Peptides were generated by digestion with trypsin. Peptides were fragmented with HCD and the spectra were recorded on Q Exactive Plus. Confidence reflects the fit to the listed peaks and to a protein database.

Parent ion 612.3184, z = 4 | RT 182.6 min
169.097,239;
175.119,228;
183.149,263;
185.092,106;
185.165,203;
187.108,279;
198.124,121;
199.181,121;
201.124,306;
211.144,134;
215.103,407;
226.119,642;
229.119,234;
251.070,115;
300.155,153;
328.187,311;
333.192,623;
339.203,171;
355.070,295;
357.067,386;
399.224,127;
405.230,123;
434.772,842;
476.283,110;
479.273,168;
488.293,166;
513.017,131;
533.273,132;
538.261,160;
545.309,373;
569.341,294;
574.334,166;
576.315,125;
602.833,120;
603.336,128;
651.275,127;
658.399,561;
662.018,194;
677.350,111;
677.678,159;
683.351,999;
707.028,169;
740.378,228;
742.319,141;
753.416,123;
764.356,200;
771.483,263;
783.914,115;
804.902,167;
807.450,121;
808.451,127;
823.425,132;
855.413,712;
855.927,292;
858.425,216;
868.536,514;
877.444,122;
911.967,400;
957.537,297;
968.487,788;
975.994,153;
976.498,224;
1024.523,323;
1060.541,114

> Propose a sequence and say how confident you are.
  VDIAPQITEALLKEM(+15.99)SDKDWK	0.99

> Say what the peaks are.
187.108 (a2), 215.103 (b2), 300.155 (internal DIA), 328.187 (b3), 333.192 (y2), 339.203 (internal PQI), 399.224 (b4), 576.315 (y4), 683.351 (y17+++), 707.028 (y18+++), 740.378 (y12++), 804.902 (y13++), 911.967 (y15++), 975.994 (y16++), 976.498 (y16++ iso1), 1024.523 (y17++)

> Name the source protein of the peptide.
Protein mini spindles (msps, Q9VEZ3), residues 855 to 875 (shared; other genes: 1).

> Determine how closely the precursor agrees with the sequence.
Using the theoretical m/z of 612.3188, one obtains an error of -0.7 ppm.

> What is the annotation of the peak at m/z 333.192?
You are looking at y2 at m/z 333.192, which corresponds to the last 2 residues (WK), charge 1+.